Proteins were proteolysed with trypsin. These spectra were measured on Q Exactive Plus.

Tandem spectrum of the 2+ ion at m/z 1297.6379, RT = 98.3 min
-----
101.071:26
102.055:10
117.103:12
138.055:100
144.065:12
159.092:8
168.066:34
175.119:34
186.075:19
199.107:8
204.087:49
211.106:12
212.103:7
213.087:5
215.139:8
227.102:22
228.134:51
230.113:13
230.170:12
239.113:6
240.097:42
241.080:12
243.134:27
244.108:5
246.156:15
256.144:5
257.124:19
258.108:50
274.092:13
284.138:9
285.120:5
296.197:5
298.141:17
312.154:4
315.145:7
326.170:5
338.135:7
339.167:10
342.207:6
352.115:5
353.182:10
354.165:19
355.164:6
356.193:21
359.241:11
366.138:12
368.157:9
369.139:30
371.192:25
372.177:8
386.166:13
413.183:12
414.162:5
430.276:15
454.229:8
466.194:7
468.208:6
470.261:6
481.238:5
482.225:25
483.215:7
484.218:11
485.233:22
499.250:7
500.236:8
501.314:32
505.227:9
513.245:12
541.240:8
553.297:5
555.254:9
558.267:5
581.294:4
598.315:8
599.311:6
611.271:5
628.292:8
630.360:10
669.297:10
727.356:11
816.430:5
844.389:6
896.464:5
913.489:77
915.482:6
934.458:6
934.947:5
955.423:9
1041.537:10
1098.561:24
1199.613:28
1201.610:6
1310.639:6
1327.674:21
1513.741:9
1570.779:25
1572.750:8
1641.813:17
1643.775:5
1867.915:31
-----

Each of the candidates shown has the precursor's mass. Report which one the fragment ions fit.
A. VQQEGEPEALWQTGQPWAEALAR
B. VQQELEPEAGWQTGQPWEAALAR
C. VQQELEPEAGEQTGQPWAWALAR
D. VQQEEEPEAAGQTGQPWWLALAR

Choose B, VQQELEPEAGWQTGQPWEAALAR.

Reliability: high
Labelled peaks: 101.071 Imm-Q, 102.055 Imm-E, 159.092 Imm-W, 175.119 y1, 211.106 b2-NH3, 228.134 b2, 240.097 internal EAG-H2O, 246.156 y2, 258.108 internal EAG, 298.141 internal PEA, 315.145 internal AGW, 339.167 b3-NH3, 353.182 internal QEL-H2O, 354.165 internal ELE-H2O, 356.193 b3, 359.241 y3, 368.157 internal QQE-H2O, 371.192 internal QEL, 372.177 internal ELE, 386.166 internal QQE, 413.183 internal PWE, 430.276 y4, 468.208 b4-NH3, 484.218 internal PWEA, 485.233 b4, 499.250 internal QQEL, 500.236 internal QELE, 501.314 y5, 541.240 internal QPWE, 555.254 internal PWEAA, 581.294 b5-NH3, 598.315 b5, 630.360 y6, 669.297 internal PEAGWQ, 727.356 b6, 816.430 y7, 896.464 y8-NH3, 913.489 y8, 934.458 y17++, 1041.537 y9, 1098.561 y10, 1199.613 y11, 1310.639 y12-NH3, 1327.674 y12, 1513.741 y13, 1570.779 y14, 1641.813 y15, 1867.915 y17